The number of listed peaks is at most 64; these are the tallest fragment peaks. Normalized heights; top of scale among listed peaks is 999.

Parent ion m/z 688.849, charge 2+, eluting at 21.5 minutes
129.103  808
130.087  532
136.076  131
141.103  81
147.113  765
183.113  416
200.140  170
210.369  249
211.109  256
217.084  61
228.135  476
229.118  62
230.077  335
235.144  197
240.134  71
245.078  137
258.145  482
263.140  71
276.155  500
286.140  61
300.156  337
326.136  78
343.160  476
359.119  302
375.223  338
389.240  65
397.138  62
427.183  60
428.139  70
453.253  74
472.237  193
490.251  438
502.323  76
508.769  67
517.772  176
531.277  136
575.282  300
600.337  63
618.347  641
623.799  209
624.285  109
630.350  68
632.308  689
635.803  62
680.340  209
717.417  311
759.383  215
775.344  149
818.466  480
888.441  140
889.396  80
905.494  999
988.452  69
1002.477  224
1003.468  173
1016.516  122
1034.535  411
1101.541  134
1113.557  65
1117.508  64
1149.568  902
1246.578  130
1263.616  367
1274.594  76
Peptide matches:
1) INDESTVKDVEK (very high)
Mods: none; Molecular formula: C57H97N15O24; Explained intensity: 79%; Backbone bonds with an ion: 11 of 11; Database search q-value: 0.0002; Stretches of unproven order: none
Assignments:
129.103  808 "y1-H2O"
130.087  532 "y1-NH3"
136.076  131 "unknown"
141.103  81 "unknown"
147.113  765 "y1"
183.113  416 "unknown"
200.140  170 "a2"
210.369  249 "unknown"
211.109  256 "b2-NH3"
217.084  61 "int. ES"
228.135  476 "b2"
229.118  62 "int. VE"
230.077  335 "int. ND"
235.144  197 "unknown"
240.134  71 "unknown"
245.078  137 "int. DE"
258.145  482 "y2-H2O"
263.140  71 "unknown"
276.155  500 "y2"
286.140  61 "unknown"
300.156  337 "unknown"
326.136  78 "b3-NH3"
343.160  476 "b3"
359.119  302 "int. NDE"
375.223  338 "y3"
389.240  65 "unknown"
397.138  62 "unknown"
427.183  60 "unknown"
428.139  70 "unknown"
453.253  74 "y8^2"
472.237  193 "y4-H2O"
490.251  438 "y4"
502.323  76 "unknown"
508.769  67 "y9-H2O^2"
517.772  176 "y9^2"
531.277  136 "unknown"
575.282  300 "y10^2"
600.337  63 "y5-H2O"
618.347  641 "y5"
623.799  209 "y11-NH3^2"
624.285  109 "unknown"
630.350  68 "unknown"
632.308  689 "y11^2"
635.803  62 "unknown"
680.340  209 "precursor-NH3^2"
717.417  311 "y6"
759.383  215 "unknown"
775.344  149 "unknown"
818.466  480 "y7"
888.441  140 "unknown"
889.396  80 "unknown"
905.494  999 "y8"
988.452  69 "unknown"
1002.477  224 "b9"
1003.468  173 "unknown"
1016.516  122 "y9-H2O"
1034.535  411 "y9"
1101.541  134 "b10"
1113.557  65 "unknown"
1117.508  64 "unknown"
1149.568  902 "y10"
1246.578  130 "y11-NH3"
1263.616  367 "y11"
1274.594  76 "unknown"

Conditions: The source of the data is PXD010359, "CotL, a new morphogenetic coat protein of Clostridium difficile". Sample organism: Clostridioides difficile 630. Sample details: strain: 630; material: spores; extract: total spore proteins, urea 8 M. Cleavage enzyme: trypsin. Tandem mass spectra were obtained on Q Exactive HF by means of HCD fragmentation.